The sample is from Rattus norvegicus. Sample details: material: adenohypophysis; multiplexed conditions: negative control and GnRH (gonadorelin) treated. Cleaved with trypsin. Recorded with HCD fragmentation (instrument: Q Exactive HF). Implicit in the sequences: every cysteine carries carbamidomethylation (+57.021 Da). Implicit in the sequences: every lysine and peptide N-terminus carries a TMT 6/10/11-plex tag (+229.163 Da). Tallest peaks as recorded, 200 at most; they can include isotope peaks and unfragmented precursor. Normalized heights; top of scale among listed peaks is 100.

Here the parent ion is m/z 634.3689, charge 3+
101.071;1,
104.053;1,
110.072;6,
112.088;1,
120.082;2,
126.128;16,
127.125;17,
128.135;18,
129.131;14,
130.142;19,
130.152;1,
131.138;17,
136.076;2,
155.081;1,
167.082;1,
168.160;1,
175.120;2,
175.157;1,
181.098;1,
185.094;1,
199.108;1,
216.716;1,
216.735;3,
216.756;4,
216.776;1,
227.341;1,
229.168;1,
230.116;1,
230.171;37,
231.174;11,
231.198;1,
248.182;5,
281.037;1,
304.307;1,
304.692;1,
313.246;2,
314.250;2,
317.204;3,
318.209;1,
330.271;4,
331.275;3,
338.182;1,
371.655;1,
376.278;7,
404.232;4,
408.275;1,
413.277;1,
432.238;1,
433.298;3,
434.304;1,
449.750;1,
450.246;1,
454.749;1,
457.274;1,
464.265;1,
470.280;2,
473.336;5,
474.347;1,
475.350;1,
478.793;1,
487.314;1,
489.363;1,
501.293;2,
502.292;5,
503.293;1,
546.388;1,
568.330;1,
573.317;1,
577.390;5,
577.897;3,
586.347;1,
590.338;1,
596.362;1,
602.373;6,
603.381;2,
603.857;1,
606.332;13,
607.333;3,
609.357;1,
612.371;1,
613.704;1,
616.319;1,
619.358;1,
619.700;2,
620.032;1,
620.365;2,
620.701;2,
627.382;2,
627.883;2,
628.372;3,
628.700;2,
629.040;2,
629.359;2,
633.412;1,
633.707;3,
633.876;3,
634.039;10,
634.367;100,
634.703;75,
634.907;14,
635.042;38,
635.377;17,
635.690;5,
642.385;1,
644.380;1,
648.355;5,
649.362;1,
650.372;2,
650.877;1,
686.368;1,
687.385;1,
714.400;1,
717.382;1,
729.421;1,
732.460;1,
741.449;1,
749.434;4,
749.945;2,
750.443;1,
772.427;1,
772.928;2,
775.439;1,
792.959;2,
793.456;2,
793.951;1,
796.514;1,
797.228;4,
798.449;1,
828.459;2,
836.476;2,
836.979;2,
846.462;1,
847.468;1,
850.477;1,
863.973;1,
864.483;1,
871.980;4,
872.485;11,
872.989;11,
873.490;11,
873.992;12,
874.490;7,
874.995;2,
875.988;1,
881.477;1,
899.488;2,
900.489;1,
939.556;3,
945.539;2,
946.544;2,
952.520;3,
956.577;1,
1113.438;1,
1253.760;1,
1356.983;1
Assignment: SSPFPTVPTRPEK
ID confidence: almost certain, 99%
Competing matches: none close
Theoretical neutral mass: 1900.0824 Da
Mass error: +1.3 ppm
Share of listed intensity explained: 31%
Bond coverage: 8 of 12
Protein's organism: Rattus norvegicus
Observed mass: 1900.085 Da
Peak labels:
mz,ion
112.088,imm(R-NH3)
120.082,imm(F)
126.128,tag reporter
127.125,tag reporter
128.135,tag reporter
129.131,tag reporter
130.142,tag reporter
131.138,tag reporter
230.171,intact tag
231.174,intact tag M+1
317.204,b1
318.209,b1 M+1
376.278,y1
404.232,b2
470.280,y6-NH3^2
478.793,y6^2
487.314,y2-H2O
501.293,b3
602.373,y3
603.381,y3 M+1
620.365,a4
627.382,y9^2
627.883,y9^2 M+1
628.372,prec-H2O^3
648.355,b4
649.362,b4 M+1
650.372,b10^2
650.877,b10^2 M+1
741.449,y4-NH3
749.434,y11^2
792.959,y12^2
793.456,y12^2 M+1
793.951,y12^2 M+2
828.459,b6-H2O
846.462,b6
847.468,b6 M+1
939.556,y6-NH3
945.539,b7
946.544,b7 M+1
956.577,y6
1253.760,y9